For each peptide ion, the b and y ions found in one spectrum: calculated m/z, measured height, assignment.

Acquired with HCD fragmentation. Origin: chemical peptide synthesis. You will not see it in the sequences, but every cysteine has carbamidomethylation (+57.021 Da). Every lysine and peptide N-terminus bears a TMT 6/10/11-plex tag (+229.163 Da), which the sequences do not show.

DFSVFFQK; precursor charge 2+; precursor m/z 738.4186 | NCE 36
[345.197,100] "b1"
[376.276,69] "y1"
[492.266,37] "b2"
[504.334,48] "y2"
[579.298,82] "b3"
[651.403,55] "y3"
[678.366,67] "b4"
[798.471,56] "y4"
[825.434,51] "b5"
[897.540,13] "y5"
[972.503,20] "b6"
[984.572,17] "y6"
[1100.561,12] "b7"
[1131.640,15] "y7"

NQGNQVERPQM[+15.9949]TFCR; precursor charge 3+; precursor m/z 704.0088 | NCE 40
[175.119,100] "y1"
[335.150,13] "y2"
[344.213,58] "b1"
[472.272,41] "b2"
[482.218,79] "y3"
[529.293,39] "b3"
[578.307,38] "b8 2+"
[583.266,28] "y4"
[626.833,4] "b9 2+"
[643.336,65] "b4"
[690.863,21] "b10 2+"
[734.345,3] "y11 2+"
[771.395,80] "b5"
[814.904,4] "b12 2+"
[870.463,31] "b6"
[888.438,4] "b13 2+"
[955.412,7] "y7"
[999.506,38] "b7"

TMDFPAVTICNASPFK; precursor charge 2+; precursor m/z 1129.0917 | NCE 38
[331.218,15] "b1"
[376.276,24] "y1"
[462.258,8] "b2"
[523.344,4] "y2"
[577.285,100] "b3"
[620.397,56] "y3"
[707.429,20] "y4"
[724.354,29] "b4"
[778.466,7] "y5"
[821.406,7] "b5"
[892.444,20] "b6"
[991.512,12] "b7"
[1052.540,11] "y7"
[1092.560,6] "b8"
[1165.624,3] "y8"
[1205.644,2] "b9"
[1266.671,7] "y9"
[1479.717,2] "b11"
[1533.830,5] "y12"

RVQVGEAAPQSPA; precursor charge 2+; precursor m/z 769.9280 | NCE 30
[187.108,100] "y2"
[274.140,43] "y3"
[386.271,5] "b1"
[402.198,1] "y4"
[449.769,7] "b6 2+"
[485.288,4] "b7 2+"
[499.251,51] "y5"
[520.806,34] "b8 2+"
[569.333,11] "b9 2+"
[570.288,6] "y6"
[613.398,5] "b3"
[633.362,63] "b10 2+"
[676.878,98] "b11 2+"
[712.467,4] "b4"
[725.404,5] "b12 2+"
[827.389,2] "y9"
[898.531,11] "b6"
[969.568,11] "b7"
[1040.605,67] "b8"
[1265.716,14] "b10"
[1352.748,16] "b11"

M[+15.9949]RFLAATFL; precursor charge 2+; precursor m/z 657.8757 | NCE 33
[132.102,16] "y1"
[279.170,100] "y2"
[377.206,4] "b1"
[380.218,11] "y3"
[397.233,9] "b4 2+"
[432.752,17] "b5 2+"
[451.255,3] "y4"
[468.270,25] "b6 2+"
[469.777,3] "y8 2+"
[518.794,98] "b7 2+"
[522.292,2] "y5"
[592.328,85] "b8 2+"
[793.459,3] "b4"
[864.496,5] "b5"
[935.533,11] "b6"
[938.546,8] "y8"
[1036.581,18] "b7"
[1183.650,3] "b8"

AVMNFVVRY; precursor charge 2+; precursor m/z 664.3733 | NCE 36
[182.081,5] "y1"
[301.207,43] "b1"
[338.182,9] "y2"
[400.276,30] "b2"
[437.251,7] "y3"
[531.316,20] "b3"
[536.319,5] "y4"
[573.836,24] "b8 2+"
[645.359,95] "b4"
[683.388,7] "y5"
[792.428,100] "b5"
[797.430,14] "y6"
[891.496,52] "b6"
[928.471,25] "y7"
[990.564,19] "b7"
[1027.539,32] "y8"

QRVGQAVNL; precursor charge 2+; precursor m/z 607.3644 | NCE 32
[132.102,2] "y1"
[246.145,29] "y2"
[335.714,5] "b4 2+"
[345.213,3] "y3"
[358.229,6] "b1"
[399.743,12] "b5 2+"
[435.261,38] "b6 2+"
[484.796,65] "b7 2+"
[514.330,7] "b2"
[541.817,100] "b8 2+"
[613.398,2] "b3"
[670.420,2] "b4"
[798.478,4] "b5"
[856.500,5] "y8"
[869.515,11] "b6"
[968.584,15] "b7"
[1082.627,2] "b8"

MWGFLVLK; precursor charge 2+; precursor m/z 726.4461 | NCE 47
[361.211,100] "b1"
[376.276,60] "y1"
[489.360,41] "y2"
[547.290,23] "b2"
[588.428,17] "y3"
[604.311,48] "b3"
[701.512,7] "y4"
[751.380,41] "b4"
[848.581,2] "y5"
[864.464,18] "b5"
[905.602,3] "y6"
[963.532,6] "b6"
[1091.682,2] "y7"

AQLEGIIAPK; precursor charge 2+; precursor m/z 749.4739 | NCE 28
[301.207,16] "b1"
[376.276,7] "y1"
[429.266,18] "b2"
[473.328,100] "y2"
[542.350,16] "b3"
[544.366,36] "y3"
[657.450,25] "y4"
[671.393,27] "b4"
[728.414,11] "b5"
[770.534,4] "y5"
[827.555,20] "y6"
[841.498,26] "b6"
[954.582,23] "b7"
[956.598,9] "y7"
[1025.619,35] "b8"
[1069.682,6] "y8"
[1197.740,5] "y9"

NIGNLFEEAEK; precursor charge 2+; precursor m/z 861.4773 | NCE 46
[344.213,100] "b1"
[376.276,29] "y1"
[457.297,18] "b2"
[505.318,10] "y2"
[514.319,22] "b3"
[576.355,14] "y3"
[628.362,49] "b4"
[705.398,7] "y4"
[741.446,16] "b5"
[834.441,4] "y5"
[888.514,6] "b6"
[981.509,3] "y6"
[1017.557,5] "b7"
[1094.593,1] "y7"
[1146.599,2] "b8"